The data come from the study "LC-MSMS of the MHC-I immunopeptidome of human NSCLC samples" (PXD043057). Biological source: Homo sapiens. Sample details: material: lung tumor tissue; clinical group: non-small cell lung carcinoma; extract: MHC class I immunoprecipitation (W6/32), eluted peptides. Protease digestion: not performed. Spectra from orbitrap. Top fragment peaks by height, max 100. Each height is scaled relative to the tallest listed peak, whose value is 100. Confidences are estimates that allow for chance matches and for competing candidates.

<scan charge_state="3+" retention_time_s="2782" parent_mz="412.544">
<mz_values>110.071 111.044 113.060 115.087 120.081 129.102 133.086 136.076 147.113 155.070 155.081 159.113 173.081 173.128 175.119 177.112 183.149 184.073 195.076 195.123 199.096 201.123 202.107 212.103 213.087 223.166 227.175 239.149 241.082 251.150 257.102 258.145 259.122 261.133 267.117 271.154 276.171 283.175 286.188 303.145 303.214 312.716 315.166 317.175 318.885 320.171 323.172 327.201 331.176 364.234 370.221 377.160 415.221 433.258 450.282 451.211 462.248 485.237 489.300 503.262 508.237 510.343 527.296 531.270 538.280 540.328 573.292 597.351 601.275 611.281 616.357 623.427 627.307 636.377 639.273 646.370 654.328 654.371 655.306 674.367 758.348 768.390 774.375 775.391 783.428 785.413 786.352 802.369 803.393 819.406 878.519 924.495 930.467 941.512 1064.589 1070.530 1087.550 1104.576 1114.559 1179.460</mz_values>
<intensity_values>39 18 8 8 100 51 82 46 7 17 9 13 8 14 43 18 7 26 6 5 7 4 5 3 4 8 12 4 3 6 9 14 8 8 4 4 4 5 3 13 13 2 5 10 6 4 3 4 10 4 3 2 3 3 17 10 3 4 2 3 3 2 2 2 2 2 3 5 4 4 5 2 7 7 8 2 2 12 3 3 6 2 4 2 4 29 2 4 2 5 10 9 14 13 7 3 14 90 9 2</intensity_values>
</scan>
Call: MYRMGFFKR
Certainty: 99%
Also possible: none
Modified residues: none
Formula: C57H86N16O11S2
Calculated monoisotopic mass: 1234.6103 Da
Share of listed intensity explained: 40%
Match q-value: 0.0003
Observed mass: 1234.610 Da
Order taken from the database: none
Assignments: 120.081 is Imm-F, 136.076 is Imm-Y, 175.119 is y1, 267.117 is a2, 286.188 is y2-17, 303.214 is y2, 433.258 is y3-17, 450.282 is y3, 451.211 is b3, 508.237 is int. YRMG, 597.351 is y4, 611.281 is a5, 639.273 is b5, 654.371 is y5, 768.390 is y6-17, 785.413 is y6, 924.495 is y7-17, 941.512 is y7, 1087.550 is y8-17, 1104.576 is y8